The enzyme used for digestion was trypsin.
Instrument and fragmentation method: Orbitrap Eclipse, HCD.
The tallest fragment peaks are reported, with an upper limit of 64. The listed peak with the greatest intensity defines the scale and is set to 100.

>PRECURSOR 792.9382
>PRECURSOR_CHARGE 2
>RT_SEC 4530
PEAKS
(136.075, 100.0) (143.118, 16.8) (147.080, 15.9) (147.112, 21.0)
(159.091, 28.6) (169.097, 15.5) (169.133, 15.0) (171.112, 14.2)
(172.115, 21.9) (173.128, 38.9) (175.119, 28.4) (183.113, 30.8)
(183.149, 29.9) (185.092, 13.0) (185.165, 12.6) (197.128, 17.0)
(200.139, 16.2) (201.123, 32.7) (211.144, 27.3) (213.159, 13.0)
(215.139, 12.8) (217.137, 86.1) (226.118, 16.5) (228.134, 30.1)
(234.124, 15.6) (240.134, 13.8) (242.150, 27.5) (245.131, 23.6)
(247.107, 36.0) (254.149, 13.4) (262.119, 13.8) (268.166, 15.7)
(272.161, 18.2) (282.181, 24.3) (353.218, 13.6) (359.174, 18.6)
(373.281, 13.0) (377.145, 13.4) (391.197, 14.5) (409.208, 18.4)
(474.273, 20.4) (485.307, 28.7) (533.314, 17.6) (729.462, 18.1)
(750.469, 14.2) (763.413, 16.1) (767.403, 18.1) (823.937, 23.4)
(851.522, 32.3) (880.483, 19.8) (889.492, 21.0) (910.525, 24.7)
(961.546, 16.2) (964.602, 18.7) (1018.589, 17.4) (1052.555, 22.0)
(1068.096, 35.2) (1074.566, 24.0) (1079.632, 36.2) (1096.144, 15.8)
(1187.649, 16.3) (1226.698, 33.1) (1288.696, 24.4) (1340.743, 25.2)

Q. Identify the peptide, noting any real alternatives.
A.
1. MLNFDITYTILLK, 99%

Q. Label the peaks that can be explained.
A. imm. Y 136.075, y1 147.112, a2 217.137, b2 245.131, b3 359.174, y3 373.281, internal-NFD 377.145, y6 750.469, y7 851.522, y8 964.602, y9 1079.632, y10 1226.698, y11 1340.743

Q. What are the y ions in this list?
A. y1, y3, y6, y7, y8, y9, y10 and y11.

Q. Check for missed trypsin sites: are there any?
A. None.

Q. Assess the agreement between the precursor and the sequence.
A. Calculation gives m/z 792.9389, hence an error of -0.9 ppm.